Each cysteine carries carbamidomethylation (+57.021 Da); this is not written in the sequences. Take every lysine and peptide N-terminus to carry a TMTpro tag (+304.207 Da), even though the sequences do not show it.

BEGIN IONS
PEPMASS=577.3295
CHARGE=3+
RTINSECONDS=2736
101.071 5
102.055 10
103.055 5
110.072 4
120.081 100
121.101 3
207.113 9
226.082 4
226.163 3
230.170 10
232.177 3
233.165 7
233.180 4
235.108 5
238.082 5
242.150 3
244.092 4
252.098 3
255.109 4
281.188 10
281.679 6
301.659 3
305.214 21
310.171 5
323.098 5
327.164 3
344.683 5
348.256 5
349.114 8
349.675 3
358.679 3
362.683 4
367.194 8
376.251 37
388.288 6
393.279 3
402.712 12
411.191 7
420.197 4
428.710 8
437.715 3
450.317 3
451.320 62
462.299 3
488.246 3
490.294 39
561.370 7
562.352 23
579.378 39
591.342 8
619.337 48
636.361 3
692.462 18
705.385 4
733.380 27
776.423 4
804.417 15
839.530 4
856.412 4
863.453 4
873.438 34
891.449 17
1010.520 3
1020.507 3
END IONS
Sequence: ANENASFLQK - 99%
PTMs: only the fixed ones
Formula: C64[13C]14H126N16[15N]4O23
Mass error: +0.6 ppm
Backbone bonds with an ion: 9 of 9
Species: Homo sapiens
Neutral mass: 1728.967 Da
Assignments: immonium Q (101.071) | immonium E (102.055) | immonium F (120.081) | int. SF-CO (207.113) | int. NE-H2O (226.082) | y1++ (226.163) | int. SF (235.108) | int. LQ (242.150) | int. NE (244.092) | y2-NH3++ (281.679) | whole tag (305.214) | a1 (348.256) | b1 (376.251) | y1 (451.320) | a2 (462.299) | b2 (490.294) | y2-H2O (561.370) | y2-NH3 (562.352) | y2 (579.378) | a3 (591.342) | b3 (619.337) | y3 (692.462) | a4 (705.385) | b4 (733.380) | a5 (776.423) | b5 (804.417) | y4 (839.530) | a6 (863.453) | b6-H2O (873.438) | b6 (891.449) | b7-H2O (1020.507)

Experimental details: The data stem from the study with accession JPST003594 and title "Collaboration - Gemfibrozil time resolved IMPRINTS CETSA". Sample origin: Homo sapiens. Conditions of this sample: strain: PC3; fraction: 12. Cleaved with trypsin. Spectra were acquired by HCD fragmentation; the instrument was Q Exactive.